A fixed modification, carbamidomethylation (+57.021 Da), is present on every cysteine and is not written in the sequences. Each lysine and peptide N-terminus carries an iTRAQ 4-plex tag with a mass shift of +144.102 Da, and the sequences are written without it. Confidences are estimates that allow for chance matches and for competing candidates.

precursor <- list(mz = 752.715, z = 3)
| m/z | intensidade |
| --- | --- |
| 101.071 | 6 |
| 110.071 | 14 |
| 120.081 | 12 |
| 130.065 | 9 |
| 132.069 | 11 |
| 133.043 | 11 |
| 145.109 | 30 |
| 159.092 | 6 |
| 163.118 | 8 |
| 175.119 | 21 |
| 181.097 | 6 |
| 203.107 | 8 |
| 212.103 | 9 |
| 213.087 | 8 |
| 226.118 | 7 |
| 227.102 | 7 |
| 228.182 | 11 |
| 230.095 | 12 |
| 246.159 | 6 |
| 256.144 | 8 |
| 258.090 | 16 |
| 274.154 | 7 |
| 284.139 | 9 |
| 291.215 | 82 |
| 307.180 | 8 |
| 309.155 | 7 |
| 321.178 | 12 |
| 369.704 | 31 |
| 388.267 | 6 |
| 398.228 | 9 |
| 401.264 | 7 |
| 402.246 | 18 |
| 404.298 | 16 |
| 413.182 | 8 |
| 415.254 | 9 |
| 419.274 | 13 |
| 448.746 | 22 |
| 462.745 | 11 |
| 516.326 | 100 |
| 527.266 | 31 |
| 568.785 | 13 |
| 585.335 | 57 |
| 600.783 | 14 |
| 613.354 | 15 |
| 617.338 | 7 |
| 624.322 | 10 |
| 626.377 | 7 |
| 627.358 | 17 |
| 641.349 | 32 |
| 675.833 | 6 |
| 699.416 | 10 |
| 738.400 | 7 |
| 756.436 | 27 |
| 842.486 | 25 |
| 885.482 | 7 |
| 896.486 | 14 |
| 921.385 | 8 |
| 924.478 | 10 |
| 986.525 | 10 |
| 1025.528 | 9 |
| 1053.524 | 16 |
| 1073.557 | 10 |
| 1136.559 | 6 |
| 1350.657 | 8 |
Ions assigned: 291.215: y1 | 419.274: y2 | 516.326: y3 | 842.486: y6 | 415.254: b2 | 641.349: b4 | 321.178: b4^2+ | 738.400: b5 | 369.704: b5^2+ | 924.478: b6 | 462.745: b6^2+ | 1053.524: b7 | 527.266: b7^2+ | 600.783: b8^2+ | 401.264: y2-18 | 402.246: y2-17 | 626.377: y4-18 | 627.358: y4-17 | 398.228: b2-17 | 624.322: b4-17 | 1136.559: b8-64 | 1350.657: b10-64 | 613.354: a4 | 896.486: a6 | 1025.528: a7 | 212.103: NP internal | 213.087: DP internal | 226.118: QP internal | 227.102: PE internal | 256.144: PW-28 internal | 284.139: PW internal | 413.182: EPW internal | 101.071: Imm-Q | 159.092: Imm-W | 145.109: whole tag
Interpretation: RNPEPWEM(ox)VDPTQPQK
Assignment confidence: 99%
Other possibilities: nothing close
PTMs: oxidation on M8; Formula: C93[13C]6H154N26[15N]2O30S; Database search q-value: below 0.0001; Protein: Normal mucosa of esophagus-specific gene 1 protein (Nmes1, Q810Q5); Residues: 46-61; Protein's organism: Mus musculus; Observed mass: 2255.123 Da; Residues whose order the peaks leave open: R1-N2, P3-E4, V9-D10, P11-Q13

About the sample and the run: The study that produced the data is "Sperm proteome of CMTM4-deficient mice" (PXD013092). Organism(s): Mus musculus. Sample details: material: sperm; itraq mix: Cmtm4 knockout and wild type. Proteins were cut into peptides with trypsin. Spectra were acquired on Q Exactive.